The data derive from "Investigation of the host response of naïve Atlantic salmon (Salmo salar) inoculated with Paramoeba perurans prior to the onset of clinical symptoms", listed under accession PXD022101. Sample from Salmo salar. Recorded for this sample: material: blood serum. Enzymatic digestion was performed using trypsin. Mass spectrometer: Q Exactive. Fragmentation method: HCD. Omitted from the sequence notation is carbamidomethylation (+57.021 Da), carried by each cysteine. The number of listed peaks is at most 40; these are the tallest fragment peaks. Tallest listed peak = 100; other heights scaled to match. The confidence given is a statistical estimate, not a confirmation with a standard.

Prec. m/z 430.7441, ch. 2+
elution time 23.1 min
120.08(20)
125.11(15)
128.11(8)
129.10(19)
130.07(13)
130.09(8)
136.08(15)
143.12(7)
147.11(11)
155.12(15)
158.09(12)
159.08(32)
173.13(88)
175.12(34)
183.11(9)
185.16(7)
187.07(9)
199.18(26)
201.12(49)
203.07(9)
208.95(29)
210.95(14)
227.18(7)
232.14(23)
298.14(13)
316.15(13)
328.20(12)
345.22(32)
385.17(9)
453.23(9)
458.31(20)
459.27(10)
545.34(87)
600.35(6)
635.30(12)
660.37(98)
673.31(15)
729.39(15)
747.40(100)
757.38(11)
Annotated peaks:
175.12 → y1 +R
232.14 → y2 +G
345.22 → y3 +L
458.31 → y4 +L
545.34 → y5 +S
660.37 → y6 +D
747.40 → y7 +S
201.12 → b2 +LS
316.15 → b3 +D
158.09 → y1-NH3
328.20 → y3-NH3
729.39 → y7-H2O
183.11 → b2-H2O
298.14 → b3-H2O
385.17 → b4-H2O
173.13 → a2
199.18 → internal-LL-CO
203.07 → internal-SD
227.18 → internal-LL
Potential peptides:
* LSDSLLGR | very high, 99%
Molecular formula: C36H65N11O13
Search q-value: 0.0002
Residues the ladder does not order: none